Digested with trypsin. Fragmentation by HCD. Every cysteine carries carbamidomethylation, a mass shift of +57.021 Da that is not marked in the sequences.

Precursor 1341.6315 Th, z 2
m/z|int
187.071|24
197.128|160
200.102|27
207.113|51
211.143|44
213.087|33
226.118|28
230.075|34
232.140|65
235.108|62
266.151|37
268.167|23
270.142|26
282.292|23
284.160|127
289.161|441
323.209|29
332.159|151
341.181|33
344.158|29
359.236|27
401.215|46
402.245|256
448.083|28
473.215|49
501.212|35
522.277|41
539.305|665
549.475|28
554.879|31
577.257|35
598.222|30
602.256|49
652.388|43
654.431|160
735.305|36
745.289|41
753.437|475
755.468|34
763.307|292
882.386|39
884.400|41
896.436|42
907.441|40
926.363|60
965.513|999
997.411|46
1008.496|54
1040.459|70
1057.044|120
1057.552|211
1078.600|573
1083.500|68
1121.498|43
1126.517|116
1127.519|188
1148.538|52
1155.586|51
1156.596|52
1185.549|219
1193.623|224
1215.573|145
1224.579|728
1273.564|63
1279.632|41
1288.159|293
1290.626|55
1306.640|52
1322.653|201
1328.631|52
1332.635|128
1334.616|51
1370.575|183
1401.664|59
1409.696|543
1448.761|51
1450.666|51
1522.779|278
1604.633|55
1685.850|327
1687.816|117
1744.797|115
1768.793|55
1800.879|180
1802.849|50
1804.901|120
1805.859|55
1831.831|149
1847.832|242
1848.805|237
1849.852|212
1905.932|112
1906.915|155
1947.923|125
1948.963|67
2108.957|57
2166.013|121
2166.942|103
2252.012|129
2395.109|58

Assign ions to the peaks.
mz,ion
232.140,y(2)
289.161,y(3)
402.245,y(4)
539.305,y(5)
652.388,y(6)
753.437,y(7)
965.513,y(9)
1078.600,y(10)
1193.623,y(11)
1322.653,y(12)
1409.696,y(13)
1522.779,y(14)
1685.850,y(15)
1800.879,y(16)
1947.923,y(17)
2252.012,y(20)
1126.517,y(20) 2+
1224.579,y(22) 2+
235.108,b(2)
332.159,b(3)
735.305,b(7)
882.386,b(8)
997.411,b(9)
1273.564,b(11)
1604.633,b(14)
522.277,y(5)-NH3
1215.573,y(22)-H2O 2+
207.113,a(2)
1332.635,p-H2O 2+
197.128,int(PV)
211.143,int(LP)
213.087,int(PD)
266.151,int(PVS-H2O)
284.160,int(PVS)
341.181,int(PVSG)
501.212,int(PVSGC)

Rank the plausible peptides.
1) AYPVSGCFDYLSEDLPDTIHIGGR | confident, 99%

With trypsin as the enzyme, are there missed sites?
Count: 0.

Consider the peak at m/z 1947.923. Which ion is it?
Identity of m/z 1947.923: y(17) - the last 17 residues (FDYLSEDLPDTIHIGGR), charge 1+.

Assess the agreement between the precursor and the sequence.
Theoretical m/z 1341.6289; mass error +2.0 ppm.

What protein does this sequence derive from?
Death-inducer obliterator 1 (DIDO1, Q9BTC0), residues 1073 to 1096.